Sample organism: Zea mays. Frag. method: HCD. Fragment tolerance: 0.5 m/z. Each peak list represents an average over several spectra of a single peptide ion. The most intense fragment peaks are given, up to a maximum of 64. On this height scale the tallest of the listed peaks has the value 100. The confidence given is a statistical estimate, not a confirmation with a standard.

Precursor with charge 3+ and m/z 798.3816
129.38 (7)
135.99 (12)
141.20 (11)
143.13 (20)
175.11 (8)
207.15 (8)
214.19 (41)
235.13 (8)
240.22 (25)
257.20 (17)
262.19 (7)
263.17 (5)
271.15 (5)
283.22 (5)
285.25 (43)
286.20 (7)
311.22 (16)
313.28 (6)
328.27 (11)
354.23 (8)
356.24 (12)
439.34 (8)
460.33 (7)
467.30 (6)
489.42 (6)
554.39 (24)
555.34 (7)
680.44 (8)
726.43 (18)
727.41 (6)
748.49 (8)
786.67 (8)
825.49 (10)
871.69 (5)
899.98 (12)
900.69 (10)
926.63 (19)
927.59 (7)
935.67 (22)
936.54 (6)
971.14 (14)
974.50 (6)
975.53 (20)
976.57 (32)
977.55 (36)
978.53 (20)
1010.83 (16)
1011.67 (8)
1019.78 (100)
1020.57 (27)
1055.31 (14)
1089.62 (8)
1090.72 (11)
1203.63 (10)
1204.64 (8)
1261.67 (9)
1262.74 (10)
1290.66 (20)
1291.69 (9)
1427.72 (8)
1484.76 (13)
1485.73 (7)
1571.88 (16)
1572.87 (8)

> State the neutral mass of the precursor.
2392.123 Da; that is (m/z − 1.00728) times 3.

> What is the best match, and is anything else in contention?
AAAAAPAAGGISGHSNYTVGDFMTR [secure, 99%]

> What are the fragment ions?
{"143.13": "b2", "175.11": "y1", "214.19": "b3", "257.20": "a4", "285.25": "b4", "328.27": "a5", "356.24": "b5", "554.39": "y4", "555.34": "y4 isotope", "680.44": "y20(3+)", "726.43": "y6", "727.41": "y6 isotope", "786.67": "y14(2+)", "825.49": "y7", "871.69": "y16(2+)", "899.98": "y17(2+)", "926.63": "y8", "927.59": "y8 isotope", "935.67": "y18(2+)", "971.14": "y19(2+)", "1019.78": "y20(2+)", "1055.31": "y21(2+)", "1089.62": "y9", "1090.72": "y22(2+)", "1203.63": "y10", "1204.64": "y10 isotope", "1290.66": "y11", "1291.69": "y11 isotope", "1427.72": "y12", "1484.76": "y13", "1485.73": "y13 isotope", "1571.88": "y14", "1572.87": "y14 isotope"}

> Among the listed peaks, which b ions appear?
b2, b3, b4 and b5.

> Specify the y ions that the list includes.
y1, y4, y6, y7, y8, y9, y10, y11, y12, y13, y14, y16, y17, y18, y19, y20, y21 and y22.